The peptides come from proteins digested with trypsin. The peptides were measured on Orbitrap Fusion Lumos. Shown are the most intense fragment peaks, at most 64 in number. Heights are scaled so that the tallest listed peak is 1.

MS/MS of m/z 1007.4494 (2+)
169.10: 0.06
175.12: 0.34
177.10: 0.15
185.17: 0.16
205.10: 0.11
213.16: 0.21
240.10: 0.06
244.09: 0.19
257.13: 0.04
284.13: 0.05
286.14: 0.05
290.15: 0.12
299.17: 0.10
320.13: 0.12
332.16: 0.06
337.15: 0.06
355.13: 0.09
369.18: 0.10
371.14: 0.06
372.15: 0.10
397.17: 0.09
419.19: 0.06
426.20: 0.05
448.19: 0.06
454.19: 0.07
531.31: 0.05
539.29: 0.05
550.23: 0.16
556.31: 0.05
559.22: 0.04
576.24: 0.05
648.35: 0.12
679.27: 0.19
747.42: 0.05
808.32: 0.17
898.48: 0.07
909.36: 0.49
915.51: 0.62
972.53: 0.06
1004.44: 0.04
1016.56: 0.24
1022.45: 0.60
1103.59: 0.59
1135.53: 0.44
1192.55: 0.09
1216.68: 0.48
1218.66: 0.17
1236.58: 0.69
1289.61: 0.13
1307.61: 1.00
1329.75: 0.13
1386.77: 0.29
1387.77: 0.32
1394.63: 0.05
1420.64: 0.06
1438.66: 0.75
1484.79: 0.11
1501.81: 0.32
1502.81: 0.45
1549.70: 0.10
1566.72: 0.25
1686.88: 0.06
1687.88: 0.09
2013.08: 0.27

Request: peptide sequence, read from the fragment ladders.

Precursor: m/z 1007.4494; charge: 2+; neutral mass: 2012.884 Da.

y ions in order from the C-terminus, measured from water plus a proton (19.018):
y1 175.12: +156.10 = R
y2 290.15: +115.03 = D
y3 419.19: +129.04 = E
y4 550.23: +131.04 = M
y5 679.27: +129.04 = E
y6 808.32: +129.05 = E
y7 909.36: +101.04 = T
y8 1022.45: +113.09 = L/I
y9 1135.53: +113.08 = L/I
y10 1236.58: +101.05 = T
y11 1307.61: +71.03 = A
y12 1438.66: +131.05 = M
y13 1566.72: +128.06 = Q
Between the last y ion and the whole peptide (MH+): 447.17 = a gap that this step does not resolve

Here is the b series, read from the N-terminus and starting from a proton (1.007):
b2 205.10: +204.09 = a gap that fits F + G (order open)
b3 320.13: +115.03 = D
b4 448.19: +128.06 = Q
b5 576.24: +128.05 = Q

Putting the steps together: [204.09 Da]DQQMATLLTEEMEDR. This is not a full sequence. L = Leu or Ile.

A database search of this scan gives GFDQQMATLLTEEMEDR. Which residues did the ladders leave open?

The gap of 204.09 is GF, calculated 204.090.
Total: 2012.882 Da calculated, 2012.884 Da from the precursor.

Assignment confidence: 0.99
Peak assignments:
| m/z | ion |
|---|---|
| 1307.61 | y11 |
| 1438.66 | y12 |
| 1236.58 | y10 |
| 1022.45 | y8 |
| 909.36 | y7 |
| 1135.53 | y9 |
| 175.12 | y1 |
| 1566.72 | y13 |
| 244.09 | int DQ |
| 679.27 | y5 |
| 808.32 | y6 |
| 550.23 | y4 |
| 177.10 | a2 |
| 1289.61 | y11-H2O |
| 320.13 | b3 |
| 290.15 | y2 |
| 205.10 | b2 |
| 1549.70 | y13-NH3 |
| 372.15 | int DQQ |
| 1420.64 | y12-H2O |
| 419.19 | y3 |
| 448.19 | b4 |
| 576.24 | b5 |
| 1004.44 | y8-H2O |
| 257.13 | int QQ |
| 559.22 | b5-NH3 |